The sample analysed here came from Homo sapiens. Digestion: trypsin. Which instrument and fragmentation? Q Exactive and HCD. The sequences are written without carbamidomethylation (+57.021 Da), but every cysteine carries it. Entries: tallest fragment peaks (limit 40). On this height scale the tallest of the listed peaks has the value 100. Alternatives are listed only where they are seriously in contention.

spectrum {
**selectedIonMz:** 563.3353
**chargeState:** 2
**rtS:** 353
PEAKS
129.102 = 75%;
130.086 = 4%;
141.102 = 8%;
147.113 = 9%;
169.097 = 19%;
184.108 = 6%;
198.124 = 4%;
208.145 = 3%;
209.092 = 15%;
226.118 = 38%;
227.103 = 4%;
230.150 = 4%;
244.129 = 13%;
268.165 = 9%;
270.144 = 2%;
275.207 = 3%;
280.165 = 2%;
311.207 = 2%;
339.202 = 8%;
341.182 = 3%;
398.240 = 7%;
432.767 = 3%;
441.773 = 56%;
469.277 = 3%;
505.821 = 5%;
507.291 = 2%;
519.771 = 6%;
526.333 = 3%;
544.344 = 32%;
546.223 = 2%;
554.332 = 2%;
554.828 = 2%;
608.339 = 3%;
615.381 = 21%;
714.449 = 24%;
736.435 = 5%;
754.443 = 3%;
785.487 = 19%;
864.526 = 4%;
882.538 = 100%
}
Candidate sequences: {"DKPAVAPATKK": "very strong, 99%"}
Molecular formula: C50H88N14O15
Explained intensity: 90%
Bonds covered: 8 of 10
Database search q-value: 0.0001
Measured neutral mass: 1124.656 Da
Order taken from the database: P7-T9
Fragment assignments: 882.54 y9+, 129.10 y1-H2O+, 441.77 y9++, 226.12 b2-H2O+, 544.34 y5+, 714.45 y7+, 615.38 y6+, 169.10 internal-PA, 785.49 y8+, 244.13 b2+, 268.17 internal-PAV, 147.11 y1+, 339.20 internal-PAVA, 141.10 internal-PA-CO, 398.24 internal-PATK, 505.82 y10++, 227.10 b2-NH3+, 130.09 y1-NH3+, 230.15 internal-TK, 864.53 y9-H2O+, 275.21 y2+, 526.33 y5-H2O+, 432.77 y9-H2O++, 341.18 b3+, 507.29 internal-PAVAPA, 554.83 parent-H2O++ iso1, 270.14 internal-PAT, 554.33 parent-H2O++